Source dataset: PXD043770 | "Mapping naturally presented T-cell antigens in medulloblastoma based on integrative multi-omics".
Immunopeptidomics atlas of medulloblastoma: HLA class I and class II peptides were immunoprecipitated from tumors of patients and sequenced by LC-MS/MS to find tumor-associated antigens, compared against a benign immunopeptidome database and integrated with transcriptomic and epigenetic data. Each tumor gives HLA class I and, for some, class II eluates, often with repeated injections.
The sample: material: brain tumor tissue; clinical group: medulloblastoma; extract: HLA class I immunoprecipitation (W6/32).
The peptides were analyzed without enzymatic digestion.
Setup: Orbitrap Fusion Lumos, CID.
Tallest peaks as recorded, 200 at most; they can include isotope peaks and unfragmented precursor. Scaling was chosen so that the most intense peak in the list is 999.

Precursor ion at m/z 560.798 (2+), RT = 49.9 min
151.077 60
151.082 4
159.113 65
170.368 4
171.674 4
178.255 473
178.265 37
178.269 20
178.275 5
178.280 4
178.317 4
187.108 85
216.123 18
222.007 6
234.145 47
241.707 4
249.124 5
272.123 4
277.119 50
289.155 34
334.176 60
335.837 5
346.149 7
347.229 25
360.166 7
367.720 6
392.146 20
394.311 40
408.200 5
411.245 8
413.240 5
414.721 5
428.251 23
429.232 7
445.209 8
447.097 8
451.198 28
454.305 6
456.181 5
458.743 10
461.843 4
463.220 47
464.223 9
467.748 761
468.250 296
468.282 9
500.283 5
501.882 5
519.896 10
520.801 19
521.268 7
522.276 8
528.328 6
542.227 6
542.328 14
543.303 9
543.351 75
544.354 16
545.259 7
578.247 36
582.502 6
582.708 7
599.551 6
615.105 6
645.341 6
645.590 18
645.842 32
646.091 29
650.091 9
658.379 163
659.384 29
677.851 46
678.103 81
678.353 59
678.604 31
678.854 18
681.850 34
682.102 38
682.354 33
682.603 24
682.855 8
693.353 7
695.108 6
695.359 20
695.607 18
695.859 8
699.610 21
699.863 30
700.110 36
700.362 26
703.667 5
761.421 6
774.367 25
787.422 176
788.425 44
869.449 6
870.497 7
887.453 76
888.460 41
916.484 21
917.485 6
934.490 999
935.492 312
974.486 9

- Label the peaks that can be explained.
  234.15 [y2], 347.23 [y3], 543.35 [y5], 658.38 [y6], 787.42 [y7], 934.49 [y8], 467.75 [y8²⁺], 187.11 [b2], 334.18 [b3], 463.22 [b4], 578.25 [b5], 774.37 [b7], 887.45 [b8], 974.49 [b9], 916.48 [y8-H2O], 458.74 [y8-H2O²⁺], 445.21 [b4-H2O], 869.45 [b8-H2O], 159.11 [a2], 249.12 [internal-FE-CO], 277.12 [internal-FE], 392.15 [internal-FED], 464.22 [b4 13C], 468.25 [y8²⁺ 13C], 544.35 [y5 13C], 659.38 [y6 13C], 788.43 [y7 13C], 888.46 [b8 13C], 917.49 [y8-H2O 13C], 935.49 [y8 13C]

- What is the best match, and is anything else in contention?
  SVFEDPVISK
Match probability: 0.99

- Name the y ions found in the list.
  y2, y3, y5, y6, y7 and y8.

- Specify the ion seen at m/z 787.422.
  It is y7 at m/z 787.422: the last 7 residues (EDPVISK), charge 1+.

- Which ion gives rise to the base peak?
  The m/z 934.490 peak is y8, meaning the last 8 residues (FEDPVISK), charge 1+.